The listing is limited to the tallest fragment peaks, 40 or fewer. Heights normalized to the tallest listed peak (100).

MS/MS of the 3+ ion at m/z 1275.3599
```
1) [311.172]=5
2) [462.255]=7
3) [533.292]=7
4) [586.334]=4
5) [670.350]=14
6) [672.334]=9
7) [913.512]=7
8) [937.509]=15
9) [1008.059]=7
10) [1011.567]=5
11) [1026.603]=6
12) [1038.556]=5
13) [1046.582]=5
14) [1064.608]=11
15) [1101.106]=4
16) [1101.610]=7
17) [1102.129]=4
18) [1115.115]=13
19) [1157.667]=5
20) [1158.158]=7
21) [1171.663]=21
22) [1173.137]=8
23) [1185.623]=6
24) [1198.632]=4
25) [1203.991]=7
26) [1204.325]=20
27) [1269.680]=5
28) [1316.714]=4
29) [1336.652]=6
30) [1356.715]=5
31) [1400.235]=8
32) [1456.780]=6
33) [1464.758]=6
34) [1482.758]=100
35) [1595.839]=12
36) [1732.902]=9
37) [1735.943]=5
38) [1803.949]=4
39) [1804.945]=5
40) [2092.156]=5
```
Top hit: VDPVNFKLLSHC(cam)LLVTLAAHLPAEFTPAVHASLDK
P(correct): 90%
Precursor error: +2.2 ppm
Share of listed intensity explained: 77%
Bonds covered: 15 of 34
Protein: Hemoglobin subunit alpha (HBA1, P69905)
Taxon: Homo sapiens
Precursor neutral mass: 3823.058 Da
Residues the ladder does not order: V1-D2, P3-F6, K7-L8, S10-V15, T16-A18, P22-E24, P27-V29, S32-K35
Fragment annotation: 311.172 PVN internal, 462.255 y4, 533.292 y5, 586.334 PVNFK internal, 670.350 y6, 672.334 b6, 913.512 b8, 937.509 y9, 1026.603 b9, 1038.556 y10, 1046.582 b19²⁺, 1115.115 b20²⁺, 1171.663 b21²⁺, 1185.623 y11, 1203.991 y33³⁺, 1204.325 y33³⁺ isotope, 1269.680 prec-NH3³⁺, 1464.758 y14-H2O, 1482.758 y14, 1595.839 y15, 1732.902 y16, 1735.943 b15, 1803.949 y17, 1804.945 y17 isotope, 2092.156 b19

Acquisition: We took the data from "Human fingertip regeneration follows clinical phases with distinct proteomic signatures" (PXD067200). The specimen is from Homo sapiens. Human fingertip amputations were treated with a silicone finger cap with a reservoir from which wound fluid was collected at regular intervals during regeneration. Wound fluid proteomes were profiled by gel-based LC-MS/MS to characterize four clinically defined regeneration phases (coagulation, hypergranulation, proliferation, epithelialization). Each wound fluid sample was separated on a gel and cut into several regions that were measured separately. Sample details: material: wound fluid; clinical group: fingertip amputation wound; treatment: silicone finger cap. The sample was digested using trypsin. Acquisition instrument: Q Exactive HF.